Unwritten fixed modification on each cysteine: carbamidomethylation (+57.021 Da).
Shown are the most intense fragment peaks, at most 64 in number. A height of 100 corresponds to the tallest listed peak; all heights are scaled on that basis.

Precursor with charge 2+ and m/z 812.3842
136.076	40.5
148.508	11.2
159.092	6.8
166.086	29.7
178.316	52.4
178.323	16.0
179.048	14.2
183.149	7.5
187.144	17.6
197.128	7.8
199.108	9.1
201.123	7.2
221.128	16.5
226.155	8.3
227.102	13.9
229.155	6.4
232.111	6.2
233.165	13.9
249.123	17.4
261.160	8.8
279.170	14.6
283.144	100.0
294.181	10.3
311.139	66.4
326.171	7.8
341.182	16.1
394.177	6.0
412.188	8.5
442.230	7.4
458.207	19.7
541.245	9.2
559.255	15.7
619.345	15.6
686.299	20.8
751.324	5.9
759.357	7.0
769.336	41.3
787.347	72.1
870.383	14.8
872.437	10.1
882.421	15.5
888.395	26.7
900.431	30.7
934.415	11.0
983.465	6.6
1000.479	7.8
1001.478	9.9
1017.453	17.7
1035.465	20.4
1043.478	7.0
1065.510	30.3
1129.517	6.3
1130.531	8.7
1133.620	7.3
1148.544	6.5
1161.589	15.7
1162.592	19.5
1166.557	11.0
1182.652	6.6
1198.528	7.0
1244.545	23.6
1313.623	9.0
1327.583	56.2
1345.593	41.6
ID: FYFTPN(deam)KTEDTIF
Assignment confidence: 95%
Error: +2.1 ppm | Share of listed intensity explained: 51% | Neutral mass: 1622.754 Da | Residues whose order the peaks leave open: F1-Y2, P5-T8
Identified fragments: 166.086 y1 | 279.170 y2 | 1065.510 y9 | 1166.557 y10 | 1313.623 y11 | 311.139 b2 | 458.207 b3 | 559.255 b4 | 1000.479 b8 | 1129.517 b9 | 1244.545 b10 | 1345.593 b11 | 261.160 y2-H2O | 1148.544 y10-H2O | 541.245 b4-H2O | 1327.583 b11-H2O | 283.144 a2 | 199.108 internal TP | 221.128 internal FT-CO | 249.123 internal FT | 341.182 internal PN(deam)K | 394.177 internal YFT-H2O | 412.188 internal YFT | 442.230 internal TPN(deam)K | 686.299 internal PN(deam)KTED | 136.076 imm. Y

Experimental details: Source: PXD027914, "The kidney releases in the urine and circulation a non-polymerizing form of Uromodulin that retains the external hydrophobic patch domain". This one is from Homo sapiens. Experimental condition: method: Orbitrap Fusion Lumos, chymotrypsin digest, EThcD. Proteins were subjected to digestion with chymotrypsin. Fragmentation: HCD.